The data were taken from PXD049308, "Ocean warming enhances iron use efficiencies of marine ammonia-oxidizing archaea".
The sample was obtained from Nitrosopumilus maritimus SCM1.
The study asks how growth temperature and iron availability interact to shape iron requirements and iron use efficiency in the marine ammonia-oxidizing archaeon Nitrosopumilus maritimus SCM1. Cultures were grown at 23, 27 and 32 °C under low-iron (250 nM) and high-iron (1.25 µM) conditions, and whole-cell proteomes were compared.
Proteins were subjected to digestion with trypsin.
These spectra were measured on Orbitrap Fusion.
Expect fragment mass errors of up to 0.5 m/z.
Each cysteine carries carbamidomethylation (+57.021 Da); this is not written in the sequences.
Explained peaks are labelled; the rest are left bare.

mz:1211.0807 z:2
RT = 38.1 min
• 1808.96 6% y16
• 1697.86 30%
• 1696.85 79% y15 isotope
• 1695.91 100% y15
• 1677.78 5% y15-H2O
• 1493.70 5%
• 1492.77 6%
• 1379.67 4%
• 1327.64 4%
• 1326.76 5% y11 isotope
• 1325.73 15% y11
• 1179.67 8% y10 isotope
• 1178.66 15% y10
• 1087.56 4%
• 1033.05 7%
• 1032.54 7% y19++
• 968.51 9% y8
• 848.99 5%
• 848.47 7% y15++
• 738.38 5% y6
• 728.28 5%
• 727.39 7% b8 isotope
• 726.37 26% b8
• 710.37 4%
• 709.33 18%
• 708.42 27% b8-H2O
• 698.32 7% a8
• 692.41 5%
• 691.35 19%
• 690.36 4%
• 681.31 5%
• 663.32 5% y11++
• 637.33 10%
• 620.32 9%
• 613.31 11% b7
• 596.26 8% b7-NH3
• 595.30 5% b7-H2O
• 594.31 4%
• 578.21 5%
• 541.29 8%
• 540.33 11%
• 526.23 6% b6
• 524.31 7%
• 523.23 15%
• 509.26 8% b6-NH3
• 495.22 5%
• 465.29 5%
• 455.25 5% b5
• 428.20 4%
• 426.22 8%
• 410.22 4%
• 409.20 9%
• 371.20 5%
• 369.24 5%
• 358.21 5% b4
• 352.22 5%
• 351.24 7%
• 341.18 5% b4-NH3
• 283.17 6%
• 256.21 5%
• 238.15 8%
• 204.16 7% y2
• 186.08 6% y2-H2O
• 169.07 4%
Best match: GDANPASIPGTDFPITEEEYIGK (90%)
Formula: C107H161N25O39 | Calculated monoisotopic mass: 2420.1384 Da | Mass error: +3.5 ppm | Bonds covered: 10 of 22 | Taxon: Nitrosopumilus maritimus | Neutral mass: 2420.147 Da | Stretches of unproven order: G1-N4, P9-D12, P14-I15, T16-E17, E18-I21, G22-K23